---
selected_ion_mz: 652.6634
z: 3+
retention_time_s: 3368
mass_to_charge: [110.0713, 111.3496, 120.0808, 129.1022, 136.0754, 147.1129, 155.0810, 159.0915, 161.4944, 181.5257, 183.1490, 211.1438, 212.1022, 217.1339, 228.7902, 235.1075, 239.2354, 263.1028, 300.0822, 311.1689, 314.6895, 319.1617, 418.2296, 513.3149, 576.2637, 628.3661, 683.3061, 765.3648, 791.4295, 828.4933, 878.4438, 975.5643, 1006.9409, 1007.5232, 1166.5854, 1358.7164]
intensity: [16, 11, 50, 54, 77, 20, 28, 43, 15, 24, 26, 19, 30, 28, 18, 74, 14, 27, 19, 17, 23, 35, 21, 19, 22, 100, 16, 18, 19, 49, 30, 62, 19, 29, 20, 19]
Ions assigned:
147.1129,y1
319.1617,y3
418.2296,y4
628.3661,y6
314.6895,y6 2+
791.4295,y7
263.1028,b2
765.3648,b6
878.4438,b7
129.1022,y1-H2O
235.1075,a2
183.1490,PL-CO internal
211.1438,PL internal
212.1022,PN internal
120.0808,F immonium
136.0754,Y immonium
Proposed peptide: DFYKPNLASEYPLVDGK
Estimated confidence: 99%
Formula: C91H134N20O28; Bond coverage: 8 of 16; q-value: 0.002; Protein: Hydroxymethylglutaryl-CoA synthase, mitochondrial (Hmgcs2, P54869); Observed mass: 1954.968 Da; Order not shown by the fragments: D1-F2, Y3-N6, A8-E10, P12-L13, D15-G16

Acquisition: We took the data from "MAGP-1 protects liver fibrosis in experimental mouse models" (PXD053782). The origin of the sample is Mus musculus. Experimental condition: material: liver extracellular matrix scaffold; genotype: wild type (Mfap2+/+ littermate); treatment: carbon tetrachloride (CCl4) injection; time: 8 weeks of CCl4; extract: decellularized insoluble matrix, in-solution digest. The sample was digested using trypsin. Acquisition details: instrument LTQ Orbitrap Elite, fragmentation HCD.